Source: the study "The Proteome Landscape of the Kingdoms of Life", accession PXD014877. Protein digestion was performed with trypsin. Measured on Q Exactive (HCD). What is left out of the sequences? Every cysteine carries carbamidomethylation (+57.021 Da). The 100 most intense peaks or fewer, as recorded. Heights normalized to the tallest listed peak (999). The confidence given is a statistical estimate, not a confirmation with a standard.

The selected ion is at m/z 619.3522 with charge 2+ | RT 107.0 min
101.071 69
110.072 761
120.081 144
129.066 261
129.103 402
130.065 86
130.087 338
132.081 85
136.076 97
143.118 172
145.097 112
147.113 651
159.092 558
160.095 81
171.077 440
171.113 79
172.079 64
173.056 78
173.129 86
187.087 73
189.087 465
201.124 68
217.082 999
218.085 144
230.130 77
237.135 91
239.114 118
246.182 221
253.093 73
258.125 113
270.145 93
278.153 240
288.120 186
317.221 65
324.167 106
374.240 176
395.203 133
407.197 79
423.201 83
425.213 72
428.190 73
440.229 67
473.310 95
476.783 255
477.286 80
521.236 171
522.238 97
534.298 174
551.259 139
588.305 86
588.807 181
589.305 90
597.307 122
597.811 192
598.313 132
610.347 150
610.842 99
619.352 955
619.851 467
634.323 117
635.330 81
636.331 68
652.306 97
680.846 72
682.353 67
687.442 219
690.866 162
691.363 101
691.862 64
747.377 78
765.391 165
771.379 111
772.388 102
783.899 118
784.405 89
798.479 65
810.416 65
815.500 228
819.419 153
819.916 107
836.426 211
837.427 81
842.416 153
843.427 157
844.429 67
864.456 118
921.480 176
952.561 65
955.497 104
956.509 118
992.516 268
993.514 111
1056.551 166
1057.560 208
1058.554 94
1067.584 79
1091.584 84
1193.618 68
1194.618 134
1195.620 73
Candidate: GLDHQTLVGAVK - fairly high
Theoretical neutral mass: 1236.6826 Da | Matched intensity: 43% | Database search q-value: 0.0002 | Precursor neutral mass: 1236.690 Da | Cleavage: one end was not made by the enzyme | Order taken from the database: G1-L2
Labelled peaks: 619.352 p++, 110.072 imm. H, 147.113 y1, 619.851 p++ isotope, 129.103 y1-H2O, 130.087 y1-NH3, 992.516 b10, 476.783 y9++, 815.500 y8, 246.182 y2, 687.442 y7, 374.240 y4, 921.480 b9, 534.298 y10++, 143.118 a2, 765.391 b7, 610.347 p-H2O++, 551.259 b5, 395.203 a4, 864.456 b8, 993.514 b10 isotope, 652.306 b6, 473.310 y5, 1091.584 b11, 423.201 b4, 477.286 y9++ isotope, 1067.584 y10, 171.113 b2, 747.377 b7-H2O, 101.071 imm. Q, 317.221 y3, 798.479 y8-NH3, 952.561 y9